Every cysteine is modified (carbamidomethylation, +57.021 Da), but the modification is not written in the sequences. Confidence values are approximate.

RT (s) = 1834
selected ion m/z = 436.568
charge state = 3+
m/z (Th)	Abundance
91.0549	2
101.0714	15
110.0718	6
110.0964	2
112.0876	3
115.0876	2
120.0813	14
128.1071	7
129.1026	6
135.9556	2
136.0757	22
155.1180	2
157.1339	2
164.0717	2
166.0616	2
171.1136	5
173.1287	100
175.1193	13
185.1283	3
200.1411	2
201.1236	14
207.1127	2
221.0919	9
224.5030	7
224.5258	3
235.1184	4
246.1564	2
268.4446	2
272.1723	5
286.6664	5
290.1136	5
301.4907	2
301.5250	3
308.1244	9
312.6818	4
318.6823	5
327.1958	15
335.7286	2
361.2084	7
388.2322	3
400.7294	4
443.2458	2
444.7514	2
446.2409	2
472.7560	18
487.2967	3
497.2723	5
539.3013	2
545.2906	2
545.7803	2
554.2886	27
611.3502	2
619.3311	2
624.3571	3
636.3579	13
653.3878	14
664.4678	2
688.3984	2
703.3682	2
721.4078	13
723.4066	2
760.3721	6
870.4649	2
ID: TVYGSFPGARPR, probability 99%
Calculated mass: 1306.6782 Da
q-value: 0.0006
Protein match: Delta-aminolevulinic acid dehydratase (hemB, A0ABY6I9H6)
Location: 2-13
Taxon: Streptomyces peucetius
Measured neutral mass: 1306.682 Da
Order not fixed by the main ion series: T1-V2, G4-S5, P7-R10
Fragment annotation:
112.0876	immonium R-NH3
120.0813	immonium F
136.0757	immonium Y
173.1287	a2
175.1193	y1
201.1236	b2
221.0919	YG internal
272.1723	y2
290.1136	YGS-H2O internal
308.1244	YGS internal
318.6823	y6-NH3(2+)
327.1958	y6(2+)
400.7294	y7(2+)
472.7560	y9(2+)
539.3013	y5-NH3
545.7803	y10-NH3(2+)
554.2886	y10(2+)
636.3579	y6-NH3
653.3878	y6
870.4649	y8-NH3
Probably mixed in: SLLGSQPHVVNR/3 at m/z 436.25, with y3 388.2322, y4 487.2967, y5 624.3571, y6 721.4078

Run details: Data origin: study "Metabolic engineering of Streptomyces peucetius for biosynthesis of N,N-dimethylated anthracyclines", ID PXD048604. The sample was prepared from Streptomyces peucetius subsp. caesius. Protein digestion was performed with trypsin. The spectra come from Q Exactive HF, and fragmentation was by HCD.